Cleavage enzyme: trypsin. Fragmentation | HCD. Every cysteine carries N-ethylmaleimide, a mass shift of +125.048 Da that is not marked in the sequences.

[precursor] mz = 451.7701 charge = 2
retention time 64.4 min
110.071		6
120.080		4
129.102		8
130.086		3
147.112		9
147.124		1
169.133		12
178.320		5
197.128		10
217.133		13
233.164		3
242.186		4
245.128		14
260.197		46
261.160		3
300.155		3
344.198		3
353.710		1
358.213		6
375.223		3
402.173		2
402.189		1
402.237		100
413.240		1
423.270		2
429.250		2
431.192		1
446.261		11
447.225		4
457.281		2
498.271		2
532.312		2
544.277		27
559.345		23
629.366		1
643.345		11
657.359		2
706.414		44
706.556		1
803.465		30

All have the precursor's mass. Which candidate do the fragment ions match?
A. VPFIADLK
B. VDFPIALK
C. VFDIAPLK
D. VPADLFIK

Select A (VPFIADLK). Matched fragment ions of the b and y series: 13 for A, 5 for B, 5 for C and 8 for D.

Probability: 0.99
Assignments: 120.080 = immonium F | 129.102 = y1-18 | 130.086 = y1-17 | 147.112 = y1 | 169.133 = a2 | 197.128 = b2 | 217.133 = int PF-28 | 233.164 = int FI-28 | 242.186 = y2-18 | 245.128 = int PF | 260.197 = y2 | 261.160 = int FI | 300.155 = int IAD | 344.198 = b3 | 353.710 = y6^2 | 358.213 = int PFI | 375.223 = y3 | 402.237 = y7^2 | 413.240 = int IADL | 429.250 = int PFIA | 446.261 = y4 | 447.225 = int FIAD | 457.281 = b4 | 544.277 = int PFIAD | 559.345 = y5 | 643.345 = b6 | 657.359 = int PFIADL | 706.414 = y6 | 803.465 = y7